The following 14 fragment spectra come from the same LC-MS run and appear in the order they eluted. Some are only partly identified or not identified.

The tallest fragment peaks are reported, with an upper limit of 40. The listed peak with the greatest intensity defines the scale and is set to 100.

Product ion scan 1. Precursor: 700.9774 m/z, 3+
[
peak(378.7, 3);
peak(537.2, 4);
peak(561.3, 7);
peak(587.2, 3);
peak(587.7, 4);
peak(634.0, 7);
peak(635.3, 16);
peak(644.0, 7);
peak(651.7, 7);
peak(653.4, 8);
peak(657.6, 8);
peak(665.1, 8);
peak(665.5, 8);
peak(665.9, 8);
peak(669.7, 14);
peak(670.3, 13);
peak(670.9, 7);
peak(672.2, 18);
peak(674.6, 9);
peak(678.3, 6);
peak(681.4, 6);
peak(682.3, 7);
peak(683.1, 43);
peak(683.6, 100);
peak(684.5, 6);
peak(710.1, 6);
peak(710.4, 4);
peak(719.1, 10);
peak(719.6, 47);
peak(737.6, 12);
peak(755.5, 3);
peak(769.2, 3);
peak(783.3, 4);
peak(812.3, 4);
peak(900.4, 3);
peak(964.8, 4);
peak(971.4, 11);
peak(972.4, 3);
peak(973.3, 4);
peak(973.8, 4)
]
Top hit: (tmtpro)-QGAHGGGC(cam)TC(cam)GGC(cam)PHGAR
Confidence in the match: 90%
Theoretical neutral mass: 2099.9121 Da; Share of listed intensity explained: 13%; Backbone bonds with an ion: 4 of 17; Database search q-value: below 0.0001; Measured neutral mass: 2099.910 Da
Peak labels: 561.3 b3+ | 665.5 b11-H2O++ or y13-NH3++ | 670.3 a4+ | 674.6 b11++ | 681.4 b4-NH3+ | 755.5 b5+ | 971.4 y9+ | 972.4 y9+ iso1

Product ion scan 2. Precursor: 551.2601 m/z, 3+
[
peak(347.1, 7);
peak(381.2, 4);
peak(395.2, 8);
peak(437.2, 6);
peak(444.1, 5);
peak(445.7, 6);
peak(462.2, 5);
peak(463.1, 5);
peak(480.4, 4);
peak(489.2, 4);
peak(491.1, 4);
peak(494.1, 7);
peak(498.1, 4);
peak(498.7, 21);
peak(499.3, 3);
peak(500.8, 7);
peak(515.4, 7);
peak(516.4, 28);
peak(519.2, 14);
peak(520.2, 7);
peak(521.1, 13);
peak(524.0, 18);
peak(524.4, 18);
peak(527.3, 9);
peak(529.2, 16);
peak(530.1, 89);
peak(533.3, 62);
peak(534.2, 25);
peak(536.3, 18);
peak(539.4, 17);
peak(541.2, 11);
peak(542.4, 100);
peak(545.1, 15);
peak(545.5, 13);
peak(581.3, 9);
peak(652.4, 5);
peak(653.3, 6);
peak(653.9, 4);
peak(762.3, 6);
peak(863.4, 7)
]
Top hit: (tmtpro)-M(ox)EAHTNADDATR
Confidence in the match: 99%
Theoretical neutral mass: 1650.7592 Da; Share of listed intensity explained: 19%; Backbone bonds with an ion: 6 of 11; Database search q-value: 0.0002; Measured neutral mass: 1650.758 Da
Peak labels: 347.1 y3+ | 444.1 y4-H2O+ | 445.7 b5++ | 462.2 y4+ | 500.8 y9++ | 527.3 y10-H2O++ | 529.2 b7-H2O++ | 536.3 y10++ | 545.5 prec-H2O+++ | 581.3 b2+ | 652.4 b3+ | 653.3 b9++ | 762.3 y7+ | 863.4 y8+

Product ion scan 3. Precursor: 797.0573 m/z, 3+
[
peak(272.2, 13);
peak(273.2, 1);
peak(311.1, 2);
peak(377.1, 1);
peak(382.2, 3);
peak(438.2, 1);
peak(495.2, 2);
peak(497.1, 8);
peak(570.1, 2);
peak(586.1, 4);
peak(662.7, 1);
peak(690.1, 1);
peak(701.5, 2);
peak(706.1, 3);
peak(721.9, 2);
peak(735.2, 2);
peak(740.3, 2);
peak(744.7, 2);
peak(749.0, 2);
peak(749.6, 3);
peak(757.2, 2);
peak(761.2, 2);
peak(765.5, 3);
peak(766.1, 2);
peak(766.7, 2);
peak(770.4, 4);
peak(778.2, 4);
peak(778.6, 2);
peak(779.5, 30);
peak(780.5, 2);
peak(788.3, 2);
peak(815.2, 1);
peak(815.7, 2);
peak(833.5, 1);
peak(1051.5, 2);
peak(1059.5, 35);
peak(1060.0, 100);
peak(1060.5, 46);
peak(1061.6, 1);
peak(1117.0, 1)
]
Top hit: (tmtpro)-SSGNPTAESSAPTPEERDPR
Confidence in the match: 60%
Alternatives: anything else (40%)
Measured neutral mass: 2388.150 Da
Peak labels: 272.2 y2+ | 1060.0 b18++

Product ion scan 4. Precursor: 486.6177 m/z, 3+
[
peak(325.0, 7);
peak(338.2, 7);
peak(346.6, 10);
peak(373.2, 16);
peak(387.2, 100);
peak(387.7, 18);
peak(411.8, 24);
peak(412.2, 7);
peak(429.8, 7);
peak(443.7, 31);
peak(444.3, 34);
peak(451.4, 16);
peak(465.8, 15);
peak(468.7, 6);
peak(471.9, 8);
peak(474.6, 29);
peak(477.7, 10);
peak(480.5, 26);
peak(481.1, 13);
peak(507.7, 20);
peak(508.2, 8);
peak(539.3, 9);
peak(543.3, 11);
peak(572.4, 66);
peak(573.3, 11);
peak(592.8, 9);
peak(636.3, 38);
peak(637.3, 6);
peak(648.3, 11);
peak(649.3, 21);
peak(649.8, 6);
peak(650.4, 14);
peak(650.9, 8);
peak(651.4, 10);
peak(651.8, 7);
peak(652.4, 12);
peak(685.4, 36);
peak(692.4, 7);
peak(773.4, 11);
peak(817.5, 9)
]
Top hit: (tmtpro)-TTEHLQAVVR
Confidence in the match: 99%
Theoretical neutral mass: 1456.8323 Da; Share of listed intensity explained: 58%; Backbone bonds with an ion: 6 of 9; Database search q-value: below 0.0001; Measured neutral mass: 1456.831 Da
Peak labels: 373.2 y3+ | 387.2 b4++ | 411.8 y7++ | 443.7 b5++ | 444.3 y4+ | 507.7 b6++ | 543.3 b7++ | 572.4 y5+ | 573.3 y5+ iso1 | 592.8 b8++ | 636.3 b3+ | 637.3 b3+ iso1 | 685.4 y6+ | 773.4 b4+

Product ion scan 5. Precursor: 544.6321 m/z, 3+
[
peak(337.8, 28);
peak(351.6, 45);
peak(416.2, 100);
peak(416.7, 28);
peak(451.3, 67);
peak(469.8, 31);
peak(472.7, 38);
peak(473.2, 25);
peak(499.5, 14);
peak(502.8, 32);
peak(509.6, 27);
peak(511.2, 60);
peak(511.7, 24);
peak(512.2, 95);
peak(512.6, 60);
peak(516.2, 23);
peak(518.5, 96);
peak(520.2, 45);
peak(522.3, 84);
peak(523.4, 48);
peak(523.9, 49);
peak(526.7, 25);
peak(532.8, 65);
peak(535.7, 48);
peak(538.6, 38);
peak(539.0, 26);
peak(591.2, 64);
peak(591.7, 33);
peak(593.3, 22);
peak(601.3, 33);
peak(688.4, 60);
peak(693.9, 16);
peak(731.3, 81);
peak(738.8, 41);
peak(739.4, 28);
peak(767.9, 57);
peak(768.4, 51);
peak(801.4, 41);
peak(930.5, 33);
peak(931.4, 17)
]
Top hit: (tmtpro)-YPHELSGGLAQR
Confidence in the match: 90%
Theoretical neutral mass: 1630.8752 Da; Share of listed intensity explained: 21%; Backbone bonds with an ion: 4 of 11; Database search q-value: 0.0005; Measured neutral mass: 1630.874 Da
Peak labels: 416.2 b4++ | 472.7 b5++ | 516.2 b6++ | 538.6 prec-H2O+++ | 601.3 y6+ | 688.4 y7+ | 801.4 y8+ | 930.5 y9+ | 931.4 y9+ iso1

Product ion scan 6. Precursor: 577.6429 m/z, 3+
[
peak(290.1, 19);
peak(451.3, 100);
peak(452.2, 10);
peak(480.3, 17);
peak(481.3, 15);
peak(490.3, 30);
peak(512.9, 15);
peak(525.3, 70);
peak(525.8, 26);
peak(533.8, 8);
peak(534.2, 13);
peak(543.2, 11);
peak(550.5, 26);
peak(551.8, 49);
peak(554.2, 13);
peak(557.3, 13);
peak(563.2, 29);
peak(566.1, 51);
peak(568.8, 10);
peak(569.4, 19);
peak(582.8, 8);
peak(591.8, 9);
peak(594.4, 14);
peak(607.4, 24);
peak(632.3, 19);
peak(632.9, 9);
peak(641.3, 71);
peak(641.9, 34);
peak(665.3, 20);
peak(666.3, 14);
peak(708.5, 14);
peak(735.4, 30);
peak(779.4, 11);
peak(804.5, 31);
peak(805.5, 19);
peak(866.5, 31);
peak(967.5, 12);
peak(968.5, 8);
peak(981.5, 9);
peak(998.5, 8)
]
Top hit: (tmtpro)-EGLAEYVANPAHR
Confidence in the match: 90%
Theoretical neutral mass: 1729.9072 Da; Share of listed intensity explained: 17%; Backbone bonds with an ion: 6 of 12; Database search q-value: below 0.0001; Measured neutral mass: 1729.907 Da
Peak labels: 480.3 y4+ | 534.2 b7++ | 569.4 b8++ | 594.4 y5+ | 665.3 y6+ | 779.4 b12++ | 804.5 b5+ | 805.5 b5+ iso1 | 967.5 b6+ | 968.5 b6+ iso1

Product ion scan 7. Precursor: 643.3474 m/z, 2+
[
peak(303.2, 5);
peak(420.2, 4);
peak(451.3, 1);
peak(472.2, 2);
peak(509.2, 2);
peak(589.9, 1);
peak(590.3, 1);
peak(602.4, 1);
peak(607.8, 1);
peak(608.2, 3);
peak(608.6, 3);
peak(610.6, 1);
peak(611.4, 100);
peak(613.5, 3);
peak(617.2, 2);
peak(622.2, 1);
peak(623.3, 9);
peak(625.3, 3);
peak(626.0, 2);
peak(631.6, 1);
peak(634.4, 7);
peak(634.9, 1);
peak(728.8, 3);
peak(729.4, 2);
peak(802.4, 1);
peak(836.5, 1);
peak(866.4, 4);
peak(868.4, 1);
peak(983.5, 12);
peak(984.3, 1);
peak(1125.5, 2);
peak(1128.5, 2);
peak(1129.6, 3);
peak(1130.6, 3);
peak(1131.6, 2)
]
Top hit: (tmtpro)-DIGM(ox)VFQR
Confidence in the match: 90%
Theoretical neutral mass: 1284.6821 Da; Share of listed intensity explained: 17%; Backbone bonds with an ion: 3 of 7; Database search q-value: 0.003; Measured neutral mass: 1284.680 Da
Peak labels: 303.2 y2+ | 420.2 b1+ | 634.4 prec-H2O++ | 836.5 b5+ | 866.4 y7+ | 983.5 b6+

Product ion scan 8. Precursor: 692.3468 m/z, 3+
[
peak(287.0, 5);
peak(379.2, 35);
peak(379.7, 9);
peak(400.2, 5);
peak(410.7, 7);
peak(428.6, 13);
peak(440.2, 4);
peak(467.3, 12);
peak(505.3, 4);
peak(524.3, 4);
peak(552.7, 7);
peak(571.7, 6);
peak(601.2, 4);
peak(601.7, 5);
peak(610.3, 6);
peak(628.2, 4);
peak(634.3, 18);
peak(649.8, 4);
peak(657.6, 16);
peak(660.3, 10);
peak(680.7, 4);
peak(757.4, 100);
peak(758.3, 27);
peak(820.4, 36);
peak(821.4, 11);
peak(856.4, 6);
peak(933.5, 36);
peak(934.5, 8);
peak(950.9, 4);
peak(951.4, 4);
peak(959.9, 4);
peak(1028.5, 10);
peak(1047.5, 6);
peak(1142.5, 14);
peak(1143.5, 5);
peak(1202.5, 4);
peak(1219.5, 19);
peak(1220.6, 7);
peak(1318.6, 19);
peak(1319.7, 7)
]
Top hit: (tmtpro)-AEEWINGDVPGYQHR
Confidence in the match: 99%
Theoretical neutral mass: 2074.0193 Da; Share of listed intensity explained: 88%; Backbone bonds with an ion: 11 of 14; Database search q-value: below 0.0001; Measured neutral mass: 2074.019 Da
Peak labels: 379.2 y6++ | 410.7 b4++ | 428.6 y7++ | 440.2 y3+ | 467.3 b5++ | 505.3 b2+ | 552.7 b7++ | 571.7 y10++ | 601.2 b8-H2O++ | 610.3 b8++ | 628.2 y11++ | 634.3 b3+ | 660.3 y5+ | 757.4 y6+ | 758.3 y6+ iso1 | 820.4 b4+ | 821.4 b4+ iso1 | 856.4 y7+ | 933.5 b5+ | 934.5 b5+ iso1 | 950.9 b14++ | 1028.5 y9+ | 1047.5 b6+ | 1142.5 y10+ | 1143.5 y10+ iso1 | 1202.5 b8-NH3+ | 1219.5 b8+ | 1220.6 b8+ iso1 | 1318.6 b9+ | 1319.7 b9+ iso1

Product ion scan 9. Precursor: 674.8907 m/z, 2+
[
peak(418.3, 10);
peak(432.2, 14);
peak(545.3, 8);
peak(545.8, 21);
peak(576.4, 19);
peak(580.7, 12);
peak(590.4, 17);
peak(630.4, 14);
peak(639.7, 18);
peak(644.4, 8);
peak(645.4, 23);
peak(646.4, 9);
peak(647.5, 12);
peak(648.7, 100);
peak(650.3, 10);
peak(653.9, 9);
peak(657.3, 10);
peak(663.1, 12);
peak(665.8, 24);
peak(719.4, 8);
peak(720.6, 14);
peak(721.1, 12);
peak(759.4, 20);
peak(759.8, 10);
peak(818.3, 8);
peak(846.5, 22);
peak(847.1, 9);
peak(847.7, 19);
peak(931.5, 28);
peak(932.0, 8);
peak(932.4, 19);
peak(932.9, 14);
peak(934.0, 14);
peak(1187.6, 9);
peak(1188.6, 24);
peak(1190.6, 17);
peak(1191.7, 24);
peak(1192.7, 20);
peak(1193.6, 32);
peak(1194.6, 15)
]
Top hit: (tmtpro)-LGDEVVASVR
Confidence in the match: 99%
Theoretical neutral mass: 1347.7683 Da; Share of listed intensity explained: 21%; Backbone bonds with an ion: 5 of 9; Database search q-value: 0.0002; Measured neutral mass: 1347.767 Da
Peak labels: 418.3 b1+ | 432.2 y4+ | 590.4 b3+ | 630.4 y6+ | 665.8 prec-H2O++ | 719.4 b4+ | 759.4 y7+ | 818.3 b5+ | 931.5 y9+

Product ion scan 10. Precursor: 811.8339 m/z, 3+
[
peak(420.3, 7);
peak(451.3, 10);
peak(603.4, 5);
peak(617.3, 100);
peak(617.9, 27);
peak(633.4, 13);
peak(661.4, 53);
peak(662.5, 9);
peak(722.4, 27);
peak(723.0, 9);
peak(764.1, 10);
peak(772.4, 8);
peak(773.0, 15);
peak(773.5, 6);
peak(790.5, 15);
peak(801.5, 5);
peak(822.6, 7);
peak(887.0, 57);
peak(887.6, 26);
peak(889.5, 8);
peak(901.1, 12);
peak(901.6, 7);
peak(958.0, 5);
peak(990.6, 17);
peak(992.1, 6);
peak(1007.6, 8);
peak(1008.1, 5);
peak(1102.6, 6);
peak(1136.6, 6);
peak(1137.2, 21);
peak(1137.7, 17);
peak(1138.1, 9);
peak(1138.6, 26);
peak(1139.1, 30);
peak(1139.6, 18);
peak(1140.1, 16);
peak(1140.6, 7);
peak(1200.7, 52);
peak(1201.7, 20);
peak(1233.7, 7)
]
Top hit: (tmtpro)-DVNPAK(tmtpro)PITVEPIK(tmtpro)
Confidence in the match: 99%
Theoretical neutral mass: 2432.4824 Da; Share of listed intensity explained: 66%; Backbone bonds with an ion: 10 of 13; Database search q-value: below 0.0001; Measured neutral mass: 2432.480 Da
Peak labels: 420.3 b1+ | 451.3 y1+ | 617.3 b6++ | 633.4 b3+ | 661.4 y3+ | 662.5 y3+ iso1 | 722.4 b8++ | 764.1 b9-H2O++ | 772.4 y4-H2O+ | 773.0 b9++ | 790.5 y4+ | 801.5 b5+ | 822.6 b10++ | 887.0 b11++ | 889.5 y5+ | 901.1 y11++ | 958.0 y12++ | 990.6 y6+ | 992.1 b13++ | 1007.6 y13++ | 1200.7 y8+ | 1201.7 y8+ iso1 | 1233.7 b6+

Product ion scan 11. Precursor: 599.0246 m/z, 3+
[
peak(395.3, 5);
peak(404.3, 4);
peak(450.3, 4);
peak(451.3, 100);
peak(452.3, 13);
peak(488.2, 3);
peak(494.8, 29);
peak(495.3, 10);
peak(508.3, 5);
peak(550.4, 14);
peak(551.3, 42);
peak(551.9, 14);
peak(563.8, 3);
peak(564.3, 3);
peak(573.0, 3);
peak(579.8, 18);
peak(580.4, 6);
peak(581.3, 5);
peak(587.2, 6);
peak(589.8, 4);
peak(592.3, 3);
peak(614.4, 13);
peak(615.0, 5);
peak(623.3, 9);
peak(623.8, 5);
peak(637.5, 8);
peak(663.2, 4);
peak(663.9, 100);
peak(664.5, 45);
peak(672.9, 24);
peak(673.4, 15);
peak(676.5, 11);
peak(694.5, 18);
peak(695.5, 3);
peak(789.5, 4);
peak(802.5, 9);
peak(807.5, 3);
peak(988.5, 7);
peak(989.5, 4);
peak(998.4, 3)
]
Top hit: (tmtpro)-TGEPLWLGSVK(tmtpro)
Confidence in the match: 99%
Theoretical neutral mass: 1794.0537 Da; Share of listed intensity explained: 76%; Backbone bonds with an ion: 7 of 10; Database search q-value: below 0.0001; Measured neutral mass: 1794.052 Da
Peak labels: 395.3 y5-H2O++ | 404.3 y5++ | 451.3 y1+ | 452.3 y1+ iso1 | 494.8 b6++ | 550.4 y2+ | 551.3 b7++ | 564.3 a3+ | 579.8 b8++ | 592.3 b3+ | 614.4 b9-H2O++ | 623.3 b9++ | 637.5 y3+ | 663.9 b10-H2O++ | 672.9 b10++ | 676.5 y4-H2O+ | 694.5 y4+ | 789.5 y5-H2O+ | 802.5 b5+ | 807.5 y5+ | 988.5 b6+ | 989.5 b6+ iso1

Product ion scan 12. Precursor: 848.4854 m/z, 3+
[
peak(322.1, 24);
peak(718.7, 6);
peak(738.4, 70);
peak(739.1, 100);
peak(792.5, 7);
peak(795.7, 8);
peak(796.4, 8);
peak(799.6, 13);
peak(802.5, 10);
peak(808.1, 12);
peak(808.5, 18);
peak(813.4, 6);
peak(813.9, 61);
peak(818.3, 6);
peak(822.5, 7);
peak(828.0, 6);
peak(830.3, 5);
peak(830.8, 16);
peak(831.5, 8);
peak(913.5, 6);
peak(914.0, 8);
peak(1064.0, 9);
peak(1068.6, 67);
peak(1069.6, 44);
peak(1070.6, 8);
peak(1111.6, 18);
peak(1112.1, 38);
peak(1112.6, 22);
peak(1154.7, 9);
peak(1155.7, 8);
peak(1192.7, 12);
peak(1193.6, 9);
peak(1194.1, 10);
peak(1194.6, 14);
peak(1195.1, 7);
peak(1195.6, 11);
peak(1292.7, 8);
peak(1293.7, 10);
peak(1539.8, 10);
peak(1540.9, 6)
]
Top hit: (tmtpro)-LYLTSADPEVK(tmtpro)PALDFR
Confidence in the match: 90%
Theoretical neutral mass: 2542.4292 Da; Share of listed intensity explained: 40%; Backbone bonds with an ion: 7 of 16; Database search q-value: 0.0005; Measured neutral mass: 2542.434 Da
Peak labels: 322.1 y2+ | 738.4 y10++ | 795.7 b4+ | 796.4 y11++ | 822.5 y12-H2O++ | 831.5 y12++ | 913.5 b11++ | 1064.0 y16++ | 1068.6 b7+ | 1069.6 b7+ iso1 | 1112.1 b15++

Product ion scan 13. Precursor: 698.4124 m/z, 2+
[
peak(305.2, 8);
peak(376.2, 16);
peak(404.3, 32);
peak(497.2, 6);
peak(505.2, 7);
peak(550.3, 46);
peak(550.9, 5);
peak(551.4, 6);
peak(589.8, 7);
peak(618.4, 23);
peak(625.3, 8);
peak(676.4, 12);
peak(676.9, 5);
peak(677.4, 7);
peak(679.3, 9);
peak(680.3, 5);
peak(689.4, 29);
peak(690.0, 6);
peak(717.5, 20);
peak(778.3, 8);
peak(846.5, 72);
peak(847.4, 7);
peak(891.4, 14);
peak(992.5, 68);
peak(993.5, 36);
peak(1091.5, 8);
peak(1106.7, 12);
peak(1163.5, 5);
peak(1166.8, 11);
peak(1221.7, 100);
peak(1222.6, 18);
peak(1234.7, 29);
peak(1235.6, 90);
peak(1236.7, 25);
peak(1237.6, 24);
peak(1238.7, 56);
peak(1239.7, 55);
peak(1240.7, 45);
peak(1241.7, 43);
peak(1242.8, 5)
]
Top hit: (tmtpro)-VTIVEFLDR
Confidence in the match: 99%
Theoretical neutral mass: 1394.8094 Da; Share of listed intensity explained: 49%; Backbone bonds with an ion: 7 of 8; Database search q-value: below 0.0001; Measured neutral mass: 1394.810 Da
Peak labels: 376.2 a1+ | 404.3 b1+ | 505.2 b2+ | 550.3 y4+ | 618.4 b3+ | 679.3 y5+ | 680.3 y5+ iso1 | 689.4 prec-H2O++ | 717.5 b4+ | 778.3 y6+ | 846.5 b5+ | 847.4 b5+ iso1 | 891.4 y7+ | 992.5 y8+ | 1106.7 b7+ | 1221.7 b8+ | 1222.6 b8+ iso1

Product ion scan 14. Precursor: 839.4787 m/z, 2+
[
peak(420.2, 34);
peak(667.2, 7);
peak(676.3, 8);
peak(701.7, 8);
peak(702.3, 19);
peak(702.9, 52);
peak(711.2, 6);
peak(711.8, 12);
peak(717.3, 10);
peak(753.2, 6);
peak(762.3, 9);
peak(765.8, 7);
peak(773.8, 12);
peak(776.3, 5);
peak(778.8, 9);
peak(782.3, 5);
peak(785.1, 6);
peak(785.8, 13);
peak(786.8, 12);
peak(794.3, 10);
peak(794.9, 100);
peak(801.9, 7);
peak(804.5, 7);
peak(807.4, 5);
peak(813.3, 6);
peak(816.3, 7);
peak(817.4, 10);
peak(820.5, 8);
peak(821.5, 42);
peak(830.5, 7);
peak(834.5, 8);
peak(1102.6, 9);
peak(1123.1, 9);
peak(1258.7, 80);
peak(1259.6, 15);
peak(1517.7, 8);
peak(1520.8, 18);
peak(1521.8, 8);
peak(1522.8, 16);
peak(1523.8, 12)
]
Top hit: (tmtpro)-DPLVDLTLFQGR
Confidence in the match: 60%
Alternatives: anything else (40%)
Measured neutral mass: 1676.943 Da
Peak labels: 420.2 b1+ | 711.2 b4-H2O+ | 817.4 y7-NH3+ | 830.5 prec-H2O++ | 834.5 y7+ | 1258.7 y11+ | 1259.6 y11+ iso1

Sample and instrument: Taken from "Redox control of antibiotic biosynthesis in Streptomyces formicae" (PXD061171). Organism of origin: Streptomyces formicae. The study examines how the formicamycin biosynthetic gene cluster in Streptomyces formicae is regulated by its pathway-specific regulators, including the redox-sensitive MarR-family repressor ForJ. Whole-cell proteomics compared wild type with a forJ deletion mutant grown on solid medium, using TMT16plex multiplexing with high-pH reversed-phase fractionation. Conditions of this sample: material: whole-cell biomass; medium: SFM agar; time: 5 days growth. The protease here was trypsin. Instrument: Orbitrap Eclipse; fragmentation: CID. Fragment masses are of low resolution, good to about 0.5 m/z.